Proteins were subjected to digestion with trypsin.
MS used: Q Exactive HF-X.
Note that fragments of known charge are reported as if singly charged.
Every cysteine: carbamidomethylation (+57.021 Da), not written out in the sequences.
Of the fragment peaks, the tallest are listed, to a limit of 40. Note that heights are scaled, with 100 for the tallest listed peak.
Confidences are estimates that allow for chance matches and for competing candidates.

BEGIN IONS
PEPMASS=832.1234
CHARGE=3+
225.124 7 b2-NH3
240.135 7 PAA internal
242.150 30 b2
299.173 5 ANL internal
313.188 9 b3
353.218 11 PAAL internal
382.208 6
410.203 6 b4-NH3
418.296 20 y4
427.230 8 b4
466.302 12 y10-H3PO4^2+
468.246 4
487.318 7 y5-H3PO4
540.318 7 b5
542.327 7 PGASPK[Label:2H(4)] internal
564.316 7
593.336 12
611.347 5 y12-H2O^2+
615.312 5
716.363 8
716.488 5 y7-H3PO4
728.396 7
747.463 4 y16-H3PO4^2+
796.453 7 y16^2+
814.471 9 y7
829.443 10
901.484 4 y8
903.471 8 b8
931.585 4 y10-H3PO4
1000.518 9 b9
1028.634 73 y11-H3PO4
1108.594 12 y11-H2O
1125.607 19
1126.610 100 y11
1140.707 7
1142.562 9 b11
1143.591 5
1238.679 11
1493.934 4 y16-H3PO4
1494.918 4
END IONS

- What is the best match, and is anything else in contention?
  - LQANLTFDPAALLPGASPK[Label:2H(4)]S[Phospho]PGLK[Label:2H(4)], probability 99%

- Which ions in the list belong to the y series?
  y4, y7, y8, y11 and y16.

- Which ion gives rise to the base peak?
  For m/z 1126.610, the assignment is y11: the last 11 residues (PGASPKSPGLK), charge 1+.

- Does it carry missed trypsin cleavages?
  None present.